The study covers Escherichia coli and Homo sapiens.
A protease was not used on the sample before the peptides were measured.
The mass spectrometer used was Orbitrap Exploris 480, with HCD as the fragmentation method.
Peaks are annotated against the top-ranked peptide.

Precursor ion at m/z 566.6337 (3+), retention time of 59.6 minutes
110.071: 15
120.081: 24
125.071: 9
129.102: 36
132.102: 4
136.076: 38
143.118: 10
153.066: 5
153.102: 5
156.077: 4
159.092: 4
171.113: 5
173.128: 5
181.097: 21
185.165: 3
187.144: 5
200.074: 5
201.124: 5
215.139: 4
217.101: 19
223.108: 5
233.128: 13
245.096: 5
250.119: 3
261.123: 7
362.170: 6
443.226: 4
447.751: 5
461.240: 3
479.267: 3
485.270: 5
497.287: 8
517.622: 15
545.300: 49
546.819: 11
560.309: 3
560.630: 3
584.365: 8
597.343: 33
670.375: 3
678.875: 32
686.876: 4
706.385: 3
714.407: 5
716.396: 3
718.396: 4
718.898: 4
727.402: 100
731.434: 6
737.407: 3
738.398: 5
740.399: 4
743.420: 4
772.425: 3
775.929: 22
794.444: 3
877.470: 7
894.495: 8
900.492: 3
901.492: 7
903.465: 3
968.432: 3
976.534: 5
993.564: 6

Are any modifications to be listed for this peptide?
Yes, oxidation on M1.

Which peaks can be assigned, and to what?
y5+ 584.365
y6+ +F 731.434
y7+ +Y 894.495
y7++ 447.751
y8+ +V 993.564
y8++ 497.287
y9++ +V 546.819
y10++ +T 597.343
y11++ +Y 678.875
y12++ +P 727.402
y12+++ 485.270
y13++ +P 775.929
y13+++ 517.622
b2+ +M[+15.9949]P 245.096
y6-NH3+ 714.407
y7-NH3+ 877.470
y8-NH3+ 976.534
y12-H2O++ 718.396
b2-CH4SO+ 181.097
b7-CH4SO+ 740.399
b8-CH4SO+ 903.465
a2+ 217.101
precursor-CH4SO+++ 545.300
precursor-H2O+++ 560.630
internal TV-CO 173.128
internal TV 201.124
internal PY-CO 233.128
internal PY 261.123
internal PYT 362.170
internal PYTV 461.240
internal PYTVV 560.309
imm F 120.081
imm Y 136.076
y12-H2O++ 13C 718.898

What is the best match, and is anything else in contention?
M[+15.9949]PPYTVVYFPVRGR - confident